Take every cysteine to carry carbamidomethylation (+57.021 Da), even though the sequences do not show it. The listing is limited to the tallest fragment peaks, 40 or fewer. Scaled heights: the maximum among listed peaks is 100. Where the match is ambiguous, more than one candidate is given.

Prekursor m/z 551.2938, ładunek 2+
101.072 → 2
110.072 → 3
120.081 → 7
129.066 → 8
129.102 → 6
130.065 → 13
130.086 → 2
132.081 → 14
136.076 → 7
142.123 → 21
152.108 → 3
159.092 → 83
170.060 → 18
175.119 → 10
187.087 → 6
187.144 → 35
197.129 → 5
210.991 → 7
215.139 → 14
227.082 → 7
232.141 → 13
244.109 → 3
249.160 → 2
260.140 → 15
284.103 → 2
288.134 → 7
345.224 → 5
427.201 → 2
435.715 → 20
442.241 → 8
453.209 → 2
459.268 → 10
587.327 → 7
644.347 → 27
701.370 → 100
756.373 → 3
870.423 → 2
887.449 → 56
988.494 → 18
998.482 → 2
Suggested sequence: ITWGGQNIGR
Probability correct: 99%
Mods: none
Monoisotopic mass: 1100.5727 Da
Error: +0.3 ppm
Share of listed intensity explained: 76%
Organism: Homo sapiens
Precursor neutral mass: 1100.573 Da
Cleavage: one end was not made by the enzyme
Stretches of unproven order: none
Labelled peaks: 175.12: y1+; 232.14: y2+; 345.22: y3+; 459.27: y4+; 587.33: y5+; 644.35: y6+; 701.37: y7+; 887.45: y8+; 988.49: y9+; 215.14: b2+; 442.24: y4-NH3+; 870.42: y8-NH3+; 435.72: y8-NH3++; 197.13: b2-H2O+; 187.14: a2+; 244.11: int. WG; 260.14: int. TW-CO; 288.13: int. TW; 101.07: imm(Q); 159.09: imm(W)

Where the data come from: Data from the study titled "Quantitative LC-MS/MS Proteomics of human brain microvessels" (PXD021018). The analysed material came from Homo sapiens. The sample: material: brain microvessels; extract: tryptic peptides (FASP). The digesting enzyme was trypsin. Spectra were recorded on Q Exactive HF using HCD fragmentation.